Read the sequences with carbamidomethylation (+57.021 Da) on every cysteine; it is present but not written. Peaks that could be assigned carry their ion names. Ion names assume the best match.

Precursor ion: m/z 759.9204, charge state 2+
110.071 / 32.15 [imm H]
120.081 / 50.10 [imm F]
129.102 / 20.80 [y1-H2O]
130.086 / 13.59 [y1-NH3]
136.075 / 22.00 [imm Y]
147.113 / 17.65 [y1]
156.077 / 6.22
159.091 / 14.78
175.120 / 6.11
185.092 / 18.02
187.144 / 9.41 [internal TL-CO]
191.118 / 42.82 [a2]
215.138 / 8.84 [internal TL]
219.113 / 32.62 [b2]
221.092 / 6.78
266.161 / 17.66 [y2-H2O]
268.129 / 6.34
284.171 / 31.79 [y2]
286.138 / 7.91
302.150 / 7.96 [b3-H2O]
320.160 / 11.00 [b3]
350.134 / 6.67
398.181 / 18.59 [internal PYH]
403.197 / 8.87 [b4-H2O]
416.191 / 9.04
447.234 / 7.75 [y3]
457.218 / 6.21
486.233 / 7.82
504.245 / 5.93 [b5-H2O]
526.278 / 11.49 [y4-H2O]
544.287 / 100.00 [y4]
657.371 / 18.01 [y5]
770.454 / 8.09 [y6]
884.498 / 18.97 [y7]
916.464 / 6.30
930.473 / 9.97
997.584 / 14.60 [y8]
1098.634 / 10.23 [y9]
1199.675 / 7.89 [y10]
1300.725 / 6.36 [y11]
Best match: AFTTTLNLLPYHK
Match confidence: almost certain, 99%
Close rivals: -
PTMs: none
Cleavages seen: 11 of 12
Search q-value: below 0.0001
Protein: Nardilysin (NRDC, O43847)
Position in protein: 1136-1148
Measured neutral mass: 1517.826 Da
Order not fixed by the main ion series: A1-F2

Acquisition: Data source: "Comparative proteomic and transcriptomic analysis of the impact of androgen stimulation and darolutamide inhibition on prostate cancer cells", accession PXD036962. Material from Homo sapiens was analysed. Conditions of this sample: strain: VCaP; material: prostate cancer cell line. The protease used was trypsin. The instrument was Q Exactive Plus, and the fragmentation method was HCD.